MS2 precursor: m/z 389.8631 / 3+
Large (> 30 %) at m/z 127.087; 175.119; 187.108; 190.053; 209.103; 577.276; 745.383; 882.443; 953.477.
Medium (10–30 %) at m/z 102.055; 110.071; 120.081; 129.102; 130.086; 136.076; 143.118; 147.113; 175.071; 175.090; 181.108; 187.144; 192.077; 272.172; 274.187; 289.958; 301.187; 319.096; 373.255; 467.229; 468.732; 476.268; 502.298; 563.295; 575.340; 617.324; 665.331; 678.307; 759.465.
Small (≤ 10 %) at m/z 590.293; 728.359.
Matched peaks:
- y1 +R, 175.119
- y2 +V, 274.187
- y3 +V, 373.255
- y4 +E, 502.298
- y5 +D, 617.324
- y6 +Q, 745.383
- y7 +H, 882.443
- y8 +A, 953.477
- y6-NH3, 728.359
- y8-NH3 2+, 468.732
- a2, 187.108
- internal AH-CO, 181.108
- internal AH, 209.103
- imm(E), 102.055
- imm(H), 110.071
Top hit: DVAHQDEVVR (prob. 99%)
Precursor mass error: -0.5 ppm; Bonds covered: 8 of 9; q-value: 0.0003; Precursor neutral mass: 1166.567 Da

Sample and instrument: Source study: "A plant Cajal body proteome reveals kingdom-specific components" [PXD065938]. Sample species: Nicotiana benthamiana. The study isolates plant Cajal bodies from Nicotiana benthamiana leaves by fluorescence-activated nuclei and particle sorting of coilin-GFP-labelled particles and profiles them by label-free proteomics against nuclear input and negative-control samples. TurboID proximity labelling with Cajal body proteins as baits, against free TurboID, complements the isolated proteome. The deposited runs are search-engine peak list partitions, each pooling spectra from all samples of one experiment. Sample details: material: leaf nuclear fractions and isolated Cajal bodies; extract: fluorescence-activated sorted nuclei and particles, crosslink reversed; method: label-free, Orbitrap Exploris 480, top20 HCD; pooled peak list. Protease: trypsin. Processing: isotope clusters collapsed and converted to charge 1; other peaks left as measured.